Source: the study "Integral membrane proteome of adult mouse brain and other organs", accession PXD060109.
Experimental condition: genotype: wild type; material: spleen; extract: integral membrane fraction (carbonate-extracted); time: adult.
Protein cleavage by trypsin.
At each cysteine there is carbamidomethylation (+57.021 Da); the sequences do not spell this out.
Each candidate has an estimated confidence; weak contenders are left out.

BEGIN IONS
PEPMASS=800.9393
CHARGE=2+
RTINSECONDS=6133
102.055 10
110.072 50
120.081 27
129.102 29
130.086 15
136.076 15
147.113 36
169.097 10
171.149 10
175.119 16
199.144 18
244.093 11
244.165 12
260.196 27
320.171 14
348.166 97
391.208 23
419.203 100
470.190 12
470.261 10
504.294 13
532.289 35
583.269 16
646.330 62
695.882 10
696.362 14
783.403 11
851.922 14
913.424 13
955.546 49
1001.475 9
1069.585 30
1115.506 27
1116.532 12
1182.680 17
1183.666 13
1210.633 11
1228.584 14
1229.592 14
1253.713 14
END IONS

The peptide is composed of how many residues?
14 residues.

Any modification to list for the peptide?
Yes, modified as follows: cyclisation to pyroglutamate on the N-terminus.

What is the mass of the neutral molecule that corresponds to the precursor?
Result 1599.864 Da; calc: (m/z − 1.00728) × 2.

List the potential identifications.
[-17.0265]-QVHALNPEENLIIK
Confidence: very strong, 99%

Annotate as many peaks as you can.
147.113 is y1 +K, 260.196 is y2 +I, 955.546 is y8, 1069.585 is y9 +N, 1182.680 is y10 +L, 1253.713 is y11 +A, 695.882 is y12^2 +H, 348.166 is b3 +[-17.0265]-QVH, 419.203 is b4 +A, 532.289 is b5 +L, 646.330 is b6 +N, 1001.475 is b9 +PEE, 1115.506 is b10 +N, 1228.584 is b11 +L, 129.102 is y1-H2O, 130.086 is y1-NH3, 320.171 is a3, 391.208 is a4, 504.294 is a5, 244.093 is internal EN, 470.190 is internal NPEE, 470.261 is internal ENLI, 583.269 is internal PEENL, 102.055 is E immonium, 110.072 is H immonium, 1229.592 is b11 M+1